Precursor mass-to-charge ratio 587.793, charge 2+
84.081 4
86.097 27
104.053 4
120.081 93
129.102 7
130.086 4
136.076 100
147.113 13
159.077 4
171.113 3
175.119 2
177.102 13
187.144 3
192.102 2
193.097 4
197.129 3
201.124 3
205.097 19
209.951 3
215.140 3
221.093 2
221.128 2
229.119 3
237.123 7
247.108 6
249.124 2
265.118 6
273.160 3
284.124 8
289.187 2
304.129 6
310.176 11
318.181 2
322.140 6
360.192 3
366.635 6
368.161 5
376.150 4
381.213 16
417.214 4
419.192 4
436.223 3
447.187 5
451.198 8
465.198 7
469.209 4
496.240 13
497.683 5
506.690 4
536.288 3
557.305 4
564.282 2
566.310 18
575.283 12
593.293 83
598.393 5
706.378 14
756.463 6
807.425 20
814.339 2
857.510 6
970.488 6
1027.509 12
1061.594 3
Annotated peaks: 147.113 y1 | 310.176 y2 | 381.213 y3 | 496.240 y4 | 593.293 y5 | 706.378 y6 | 807.425 y7 | 970.488 y8 | 1027.509 y9 | 205.097 b2 | 368.161 b3 | 469.209 b4 | 129.102 y1-H2O | 130.086 y1-NH3 | 451.198 b4-H2O | 564.282 b5-H2O | 177.102 a2 | 187.144 int TL-CO | 193.097 int GY-CO | 197.129 int TL-H2O | 215.140 int TL | 221.093 int GY | 237.123 int YT-CO | 247.108 int YT-H2O | 265.118 int YT | 284.124 int PN(deam)A | 304.129 int GYT-H2O | 322.140 int GYT | 447.187 int PN(deam)AY | 84.081 imm. K-NH3 | 86.097 imm. L/I | 120.081 imm. F | 136.076 imm. Y
Sequence: FGYTLPN(deam)AYK
Estimated probability: 0.99
Other possibilities: n/a
Modifications: deamidation on N7 | Chemical formula: C57H79N11O16 | Intensity explained: 80% | From protein: Thylakoid membrane protein slr1949 (slr1949, P74511) | Protein's organism: Synechocystis sp. | Neutral mass: 1173.571 Da

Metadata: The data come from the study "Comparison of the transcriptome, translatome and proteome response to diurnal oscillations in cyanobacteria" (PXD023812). Species of origin: Synechocystis sp. PCC 6803 substr. GT-I. Sample details: strain: PCC 6803 substrain GT-I; material: cells; medium: BG-11; setting: turbidostat photobioreactor, artificial day-night light regime, 7% CO2. Protein cleavage by trypsin. For these measurements the instrument was Q Exactive HF and fragmentation was done by HCD.